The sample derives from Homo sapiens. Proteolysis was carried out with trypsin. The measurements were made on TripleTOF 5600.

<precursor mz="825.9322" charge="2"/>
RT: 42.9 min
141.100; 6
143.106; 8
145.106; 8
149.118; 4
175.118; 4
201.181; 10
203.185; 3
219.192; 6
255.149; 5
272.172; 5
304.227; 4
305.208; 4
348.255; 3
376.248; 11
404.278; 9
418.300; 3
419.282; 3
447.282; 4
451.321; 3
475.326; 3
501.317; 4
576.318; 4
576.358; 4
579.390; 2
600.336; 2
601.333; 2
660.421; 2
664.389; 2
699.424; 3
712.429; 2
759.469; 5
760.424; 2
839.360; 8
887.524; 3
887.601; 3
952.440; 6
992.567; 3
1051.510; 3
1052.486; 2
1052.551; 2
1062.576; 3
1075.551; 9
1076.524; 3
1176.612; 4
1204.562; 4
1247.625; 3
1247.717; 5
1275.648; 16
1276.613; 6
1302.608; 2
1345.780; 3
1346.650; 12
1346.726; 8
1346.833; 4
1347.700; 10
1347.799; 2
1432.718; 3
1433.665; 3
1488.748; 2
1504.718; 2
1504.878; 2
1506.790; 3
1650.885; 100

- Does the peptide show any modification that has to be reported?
  Yes, this peptide carries an iTRAQ 8-plex tag on the N-terminus and methylthio (MMTS) blocking on C4.

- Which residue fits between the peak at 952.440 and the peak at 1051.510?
  Here the gap is 99.070, a match for valine (V) with its residue mass of 99.068.

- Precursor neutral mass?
  1649.850 Da, which is the difference m/z − 1.00728 multiplied by 2.

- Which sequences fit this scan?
  [iTRAQ8plex]-AAEC[Methylthio]NIVVTQPR
Conf.: very strong

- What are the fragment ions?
  y1 = 175.118 | y2 = 272.172 | y5 = 600.336 | y6 = 699.424 | y9 = 1075.551 | y10 = 1204.562 | b1 = 376.248 | b2 = 447.282 | b3 = 576.318 | b5 = 839.360 | b6 = 952.440 | b7 = 1051.510 | y2-17 = 255.149 | a1 = 348.255 | a2 = 419.282 | intact tag = 305.208

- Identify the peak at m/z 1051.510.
  Peak at m/z 1051.510, assigned b7: the first 7 residues (AAECNIV), charge 1+.

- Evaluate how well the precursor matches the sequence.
  m/z calculated: 825.9341. Resulting error: -2.3 ppm.

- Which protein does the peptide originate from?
  ATP-dependent RNA helicase A (DHX9, Q08211), residues 435 to 446.

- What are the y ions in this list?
  y1, y2, y5, y6, y9 and y10.